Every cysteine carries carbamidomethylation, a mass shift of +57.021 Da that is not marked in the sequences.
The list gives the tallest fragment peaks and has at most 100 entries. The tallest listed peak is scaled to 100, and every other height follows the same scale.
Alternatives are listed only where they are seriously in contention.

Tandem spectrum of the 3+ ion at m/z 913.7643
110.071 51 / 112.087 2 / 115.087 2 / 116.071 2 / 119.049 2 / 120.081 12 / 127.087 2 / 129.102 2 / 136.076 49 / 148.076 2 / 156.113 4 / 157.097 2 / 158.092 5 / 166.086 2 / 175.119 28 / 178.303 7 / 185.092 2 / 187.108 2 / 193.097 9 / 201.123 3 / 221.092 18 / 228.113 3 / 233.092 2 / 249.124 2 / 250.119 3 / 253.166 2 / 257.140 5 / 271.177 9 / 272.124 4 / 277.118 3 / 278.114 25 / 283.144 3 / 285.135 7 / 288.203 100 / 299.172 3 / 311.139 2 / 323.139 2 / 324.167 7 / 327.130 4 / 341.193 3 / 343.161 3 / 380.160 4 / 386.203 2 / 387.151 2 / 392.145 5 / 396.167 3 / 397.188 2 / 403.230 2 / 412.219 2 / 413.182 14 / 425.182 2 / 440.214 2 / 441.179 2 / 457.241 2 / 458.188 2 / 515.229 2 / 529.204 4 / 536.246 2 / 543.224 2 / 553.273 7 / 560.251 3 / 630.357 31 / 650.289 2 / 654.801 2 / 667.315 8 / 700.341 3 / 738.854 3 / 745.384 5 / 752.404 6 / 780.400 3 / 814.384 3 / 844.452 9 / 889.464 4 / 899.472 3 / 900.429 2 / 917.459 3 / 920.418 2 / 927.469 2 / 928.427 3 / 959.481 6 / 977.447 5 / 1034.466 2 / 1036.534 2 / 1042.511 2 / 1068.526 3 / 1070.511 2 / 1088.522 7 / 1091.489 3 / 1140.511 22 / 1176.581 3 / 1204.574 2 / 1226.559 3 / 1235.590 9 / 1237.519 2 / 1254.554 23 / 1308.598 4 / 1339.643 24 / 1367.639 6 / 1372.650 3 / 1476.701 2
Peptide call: YGGYFPSRPDNIHFEDVDGVADIR
Estimated confidence: 99%
Mods: none
Molecular formula: C123H175N33O39
Share of listed intensity explained: 81%
Bonds covered: 16 of 23
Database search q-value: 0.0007
Measured neutral mass: 2738.271 Da
Order not shown by the fragments: Y1-G2, F5-R8, P9-D10, G19-A21
Explained peaks: 110.07 Imm-H | 112.09 Imm-R-NH3 | 120.08 Imm-F | 129.10 int GV-CO | 136.08 Imm-Y | 157.10 int GV | 158.09 y1-NH3 | 175.12 y1 | 185.09 int PS | 193.10 a2 | 221.09 b2 | 249.12 int FE-CO | 250.12 a3 | 257.14 int HF-CO | 271.18 y2-NH3 | 272.12 int VDG | 277.12 int FE | 278.11 b3 | 283.14 int YF-CO | 285.14 int HF | 288.20 y2 | 311.14 int YF | 327.13 int PDN | 341.19 int PSR | 343.16 int DNI | 386.20 y3-NH3 | 387.15 int DVDG | 392.15 int FED | 403.23 y3 | 413.18 a4 | 425.18 int GGYF | 440.21 int PDNI | 441.18 b4 | 457.24 y4-NH3 | 529.20 int HFED | 536.25 y10-NH3++ | 553.27 int PSRPD | 630.36 y6 | 667.32 int PSRPDN | 745.38 y7 | 844.45 y8 | 928.43 b8 | 959.48 y9 | 1070.51 y10-H2O | 1088.52 y10 | 1140.51 b10 | 1226.56 a11 | 1235.59 y11 | 1237.52 b11-NH3 | 1254.55 b11 | 1339.64 a12 | 1367.64 b12 | 1372.65 y12

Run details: Species of origin: Scylla paramamosain. Digested with trypsin. Spectra from Orbitrap Fusion Lumos, fragmentation method HCD.